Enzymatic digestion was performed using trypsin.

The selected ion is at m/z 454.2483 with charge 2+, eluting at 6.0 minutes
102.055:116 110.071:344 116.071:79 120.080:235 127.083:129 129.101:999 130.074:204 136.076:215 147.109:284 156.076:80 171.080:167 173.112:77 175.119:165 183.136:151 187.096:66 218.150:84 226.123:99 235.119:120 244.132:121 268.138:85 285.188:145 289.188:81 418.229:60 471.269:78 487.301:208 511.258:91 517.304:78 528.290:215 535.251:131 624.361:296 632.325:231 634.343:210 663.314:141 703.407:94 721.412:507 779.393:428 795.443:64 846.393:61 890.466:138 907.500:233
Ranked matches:
1. KFDVEAAK (99%)
Molecular formula: C41H66N10O13; Share of listed intensity explained: 31%; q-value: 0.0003; Neutral mass: 906.482 Da
Peak labels: [(218.150, "y2"), (289.188, "y3"), (418.229, "y4"), (632.325, "y6"), (779.393, "y7"), (129.101, "y1-H2O"), (102.055, "Imm-E"), (120.080, "Imm-F")]